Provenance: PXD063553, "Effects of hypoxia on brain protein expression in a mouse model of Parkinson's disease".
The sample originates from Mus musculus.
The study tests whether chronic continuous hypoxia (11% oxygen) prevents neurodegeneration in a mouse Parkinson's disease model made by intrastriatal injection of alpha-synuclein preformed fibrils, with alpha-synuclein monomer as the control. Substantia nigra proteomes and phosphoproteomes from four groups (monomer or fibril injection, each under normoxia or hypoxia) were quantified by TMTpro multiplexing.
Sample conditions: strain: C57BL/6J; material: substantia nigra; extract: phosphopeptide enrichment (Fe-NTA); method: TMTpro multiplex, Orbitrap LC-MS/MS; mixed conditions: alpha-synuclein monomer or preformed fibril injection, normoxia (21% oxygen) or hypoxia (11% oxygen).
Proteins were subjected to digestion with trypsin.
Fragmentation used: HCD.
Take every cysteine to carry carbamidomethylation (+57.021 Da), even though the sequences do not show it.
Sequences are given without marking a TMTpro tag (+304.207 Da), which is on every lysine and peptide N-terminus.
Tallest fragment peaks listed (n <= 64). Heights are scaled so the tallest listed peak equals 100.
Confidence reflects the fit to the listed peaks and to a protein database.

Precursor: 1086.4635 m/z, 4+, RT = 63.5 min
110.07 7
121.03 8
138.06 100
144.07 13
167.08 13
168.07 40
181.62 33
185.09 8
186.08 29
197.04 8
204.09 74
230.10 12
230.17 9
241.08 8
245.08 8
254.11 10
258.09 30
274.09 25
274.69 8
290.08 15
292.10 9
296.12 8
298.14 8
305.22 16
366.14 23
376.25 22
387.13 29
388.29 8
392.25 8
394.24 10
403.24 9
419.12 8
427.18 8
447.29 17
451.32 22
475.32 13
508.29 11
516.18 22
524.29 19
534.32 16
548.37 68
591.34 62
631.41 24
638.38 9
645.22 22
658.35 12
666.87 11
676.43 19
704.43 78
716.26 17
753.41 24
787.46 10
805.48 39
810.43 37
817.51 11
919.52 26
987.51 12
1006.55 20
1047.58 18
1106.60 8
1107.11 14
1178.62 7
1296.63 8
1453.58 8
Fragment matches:
  1453.58 y13
  376.25 b1
  447.29 b2
  534.32 b3
  591.34 b4
  704.43 b5
  805.48 b6
  919.52 b7
  1047.58 b8
  1178.62 b9
  787.46 b6-H2O
  676.43 a5
  298.14 int. EAP
  387.13 int. PCE
  419.12 int. CEE
  427.18 int. EEAP
  516.18 int. PCEE
  645.22 int. PCEEE
  716.26 int. PCEEEA
  110.07 imm H
  305.22 whole tag
Interpretation: AASGITNQMS[Phospho]IDELSPCEEEAPSSPAEDEHNQN[Deamidated]GNLD via the M+1 peak [0.65] / AASGITNQMS[Phospho]IDELSPCEEEAPSSPAEDEHN[Deamidated]QNGNLD via the M+1 peak [0.15] / AASGITNQMS[Phospho]IDELSPCEEEAPSSPAEDEHNQNGN[Deamidated]LD via the M+1 peak [0.10]